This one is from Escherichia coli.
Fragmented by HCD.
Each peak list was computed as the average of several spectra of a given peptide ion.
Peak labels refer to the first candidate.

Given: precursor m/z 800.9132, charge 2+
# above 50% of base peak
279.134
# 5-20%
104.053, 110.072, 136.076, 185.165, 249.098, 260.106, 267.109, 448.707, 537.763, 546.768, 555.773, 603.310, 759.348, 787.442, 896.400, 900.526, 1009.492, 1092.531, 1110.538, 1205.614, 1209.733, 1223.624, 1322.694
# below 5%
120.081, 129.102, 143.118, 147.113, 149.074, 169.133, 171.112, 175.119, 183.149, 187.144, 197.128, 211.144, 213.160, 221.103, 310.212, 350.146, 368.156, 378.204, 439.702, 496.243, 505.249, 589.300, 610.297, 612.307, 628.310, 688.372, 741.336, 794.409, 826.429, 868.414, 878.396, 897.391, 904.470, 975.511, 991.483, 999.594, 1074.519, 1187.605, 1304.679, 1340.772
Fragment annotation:
| m/z | ion |
|---|---|
| 279.134 | y2 +PY |
| 378.204 | y3 +V |
| 267.109 | b2 +EH |
| 368.156 | b3 +T |
| 628.310 | b5 +LF |
| 759.348 | b6 +M |
| 896.400 | b7 +H |
| 448.707 | b7^2+ |
| 1009.492 | b8 +L |
| 505.249 | b8^2+ |
| 1110.538 | b9 +T |
| 555.773 | b9^2+ |
| 1223.624 | b10 +L |
| 1322.694 | b11 +V |
| 249.098 | b2-18 |
| 350.146 | b3-18 |
| 610.297 | b5-18 |
| 741.336 | b6-18 |
| 878.396 | b7-18 |
| 439.702 | b7-18^2+ |
| 991.483 | b8-18 |
| 496.243 | b8-18^2+ |
| 1092.531 | b9-18 |
| 546.768 | b9-18^2+ |
| 1205.614 | b10-18 |
| 603.310 | b10-18^2+ |
| 1304.679 | b11-18 |
| 868.414 | a7 |
| 169.133 | int(VP-28) |
| 185.165 | int(LV-28) |
| 197.128 | int(VP) |
| 213.160 | int(LV) |
| 310.212 | int(LVP) |
| 104.053 | imm M |
| 110.072 | imm H |
| 120.081 | imm F |
| 136.076 | imm Y |
| 897.391 | b7 iso1 |
Candidate peptides:
- EHTLFMHLTLVPY (confident, 99%)
Mods: none; Monoisotopic mass: 1599.8119 Da; Source protein: CTP synthase (pyrG, P0A7E5); Protein positions: 167-179; Protein's organism: Escherichia coli; Residues whose order the peaks leave open: E1-H2, L4-F5, P12-Y13